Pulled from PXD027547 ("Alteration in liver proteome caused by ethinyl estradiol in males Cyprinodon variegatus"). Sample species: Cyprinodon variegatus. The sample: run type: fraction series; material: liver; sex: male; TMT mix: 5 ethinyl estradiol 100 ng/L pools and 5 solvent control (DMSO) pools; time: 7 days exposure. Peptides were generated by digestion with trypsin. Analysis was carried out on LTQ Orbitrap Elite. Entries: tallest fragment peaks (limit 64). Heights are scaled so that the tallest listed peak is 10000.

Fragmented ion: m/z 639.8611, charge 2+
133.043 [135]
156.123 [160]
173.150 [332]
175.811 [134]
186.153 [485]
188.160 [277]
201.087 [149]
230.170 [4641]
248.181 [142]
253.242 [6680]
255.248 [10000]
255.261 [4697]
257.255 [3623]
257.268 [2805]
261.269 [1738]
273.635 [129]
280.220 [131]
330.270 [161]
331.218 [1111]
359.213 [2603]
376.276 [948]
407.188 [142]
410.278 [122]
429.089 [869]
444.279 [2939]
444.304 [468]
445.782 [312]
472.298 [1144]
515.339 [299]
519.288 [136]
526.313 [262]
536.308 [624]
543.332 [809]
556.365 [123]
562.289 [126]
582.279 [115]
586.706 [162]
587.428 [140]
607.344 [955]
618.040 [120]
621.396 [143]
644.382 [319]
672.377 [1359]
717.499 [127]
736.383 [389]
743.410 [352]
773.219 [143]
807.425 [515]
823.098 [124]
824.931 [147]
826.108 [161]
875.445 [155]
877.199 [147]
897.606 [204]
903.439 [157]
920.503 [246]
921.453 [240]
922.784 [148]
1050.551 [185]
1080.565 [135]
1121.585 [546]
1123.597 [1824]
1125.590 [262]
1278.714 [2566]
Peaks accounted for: 133.043 (imm C(cam)) | 230.170 (tag ion) | 331.218 (a1) | 359.213 (b1) | 376.276 (y1) | 444.304 (a2) | 472.298 (b2) | 515.339 (a3) | 519.288 (y2-17) | 536.308 (y2) | 543.332 (b3) | 607.344 (y3) | 644.382 (a4) | 672.377 (b4) | 736.383 (y4) | 743.410 (b5) | 807.425 (y5) | 875.445 (a6) | 903.439 (b6) | 920.503 (y6) | 1278.714 (parent)
Assignment: [+229.1629]-EIAEAC[+57.0215]K[+229.1629], firm, 99%
Formula: C49[13C]8H97N11[15N]2O17S
Monoisotopic mass: 1277.7055 Da
Precursor error: +1.7 ppm
Order taken from the database: none